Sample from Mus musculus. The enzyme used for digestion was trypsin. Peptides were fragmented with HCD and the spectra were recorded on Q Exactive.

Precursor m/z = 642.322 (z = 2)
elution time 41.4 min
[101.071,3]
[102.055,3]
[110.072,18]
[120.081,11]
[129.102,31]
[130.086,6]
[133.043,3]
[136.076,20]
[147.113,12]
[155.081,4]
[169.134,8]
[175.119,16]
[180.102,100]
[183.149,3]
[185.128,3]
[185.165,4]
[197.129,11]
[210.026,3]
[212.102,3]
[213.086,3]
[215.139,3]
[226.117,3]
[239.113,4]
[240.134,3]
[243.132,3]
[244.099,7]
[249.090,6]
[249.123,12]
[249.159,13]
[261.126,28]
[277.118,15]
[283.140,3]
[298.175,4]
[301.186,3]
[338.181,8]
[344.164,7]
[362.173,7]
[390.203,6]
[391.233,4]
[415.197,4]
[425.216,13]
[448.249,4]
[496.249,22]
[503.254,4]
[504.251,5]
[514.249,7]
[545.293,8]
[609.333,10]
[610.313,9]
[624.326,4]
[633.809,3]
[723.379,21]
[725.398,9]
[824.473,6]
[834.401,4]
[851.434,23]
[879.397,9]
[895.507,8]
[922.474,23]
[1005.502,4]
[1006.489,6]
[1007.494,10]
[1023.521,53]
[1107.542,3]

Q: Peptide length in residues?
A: Length: 11 residues.

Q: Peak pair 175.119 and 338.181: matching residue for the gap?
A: Difference 163.062, in line with tyrosine (Y) (residue mass 163.063).

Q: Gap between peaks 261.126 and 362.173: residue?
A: A difference of 101.047 is observed; it matches threonine (T), residue mass 101.048.

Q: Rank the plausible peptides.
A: LM(ox)TAQNLASYR, probability 0.99

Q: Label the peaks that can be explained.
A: [(175.119, "y1"), (338.181, "y2"), (425.216, "y3"), (496.249, "y4"), (609.333, "y5"), (723.379, "y6"), (851.434, "y7"), (922.474, "y8"), (1023.521, "y9"), (261.126, "b2"), (362.173, "b3"), (834.401, "y7-NH3"), (1005.502, "y9-H2O"), (1006.489, "y9-NH3"), (503.254, "y9-H2O++"), (197.129, "b2-CH4SO"), (298.175, "b3-CH4SO"), (344.164, "b3-H2O"), (415.197, "b4-H2O"), (633.809, "precursor-NH3++"), (185.128, "LA internal"), (249.090, "M(ox)T internal"), (101.071, "Imm-Q"), (136.076, "Imm-Y")]

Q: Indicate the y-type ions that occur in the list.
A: y1, y2, y3, y4, y5, y6, y7, y8 and y9.

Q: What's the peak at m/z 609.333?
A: The peak at m/z 609.333 is assigned to y5, which represents the last 5 residues (LASYR), charge 1+.